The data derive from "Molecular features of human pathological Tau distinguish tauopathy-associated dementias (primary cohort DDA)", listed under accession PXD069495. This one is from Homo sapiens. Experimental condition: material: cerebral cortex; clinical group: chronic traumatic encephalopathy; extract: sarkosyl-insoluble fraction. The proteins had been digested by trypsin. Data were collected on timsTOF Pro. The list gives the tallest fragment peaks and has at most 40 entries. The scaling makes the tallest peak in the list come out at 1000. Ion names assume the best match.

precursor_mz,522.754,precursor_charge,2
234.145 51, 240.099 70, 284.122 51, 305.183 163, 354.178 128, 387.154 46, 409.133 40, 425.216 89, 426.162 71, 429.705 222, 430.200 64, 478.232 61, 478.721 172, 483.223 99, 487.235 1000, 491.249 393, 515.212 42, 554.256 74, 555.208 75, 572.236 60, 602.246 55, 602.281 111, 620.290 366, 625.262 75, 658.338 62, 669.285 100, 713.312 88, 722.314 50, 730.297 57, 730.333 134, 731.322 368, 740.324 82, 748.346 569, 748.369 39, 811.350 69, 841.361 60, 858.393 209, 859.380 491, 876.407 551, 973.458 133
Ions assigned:
mz,ion
234.145,y2
305.183,y3
354.178,internal-PQQ
387.154,internal-EGEA
425.216,b4
429.705,y8-H2O^2+
430.200,y8-NH3^2+
478.232,y9-H2O^2+
478.721,y9-NH3^2+
483.223,internal-PQQE
487.235,y9^2+
491.249,y5
554.256,b5
602.281,y6-H2O
620.290,y6
669.285,internal-PQQEGE
722.314,b7-H2O
730.333,y7-H2O
731.322,y7-NH3
740.324,b7
748.346,y7
811.350,b8
858.393,y8-H2O
859.380,y8-NH3
876.407,y8
973.458,y9
Putative peptide: APQQEGEASK (very strong)
Modified residues: none | Chemical formula: C42H69N13O18 | Calculated monoisotopic mass: 1043.4884 Da | Matched intensity: 87% | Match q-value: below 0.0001 | Protein: Gamma-synuclein (SNCG, O76070) | Peptide ends: one end was not made by the enzyme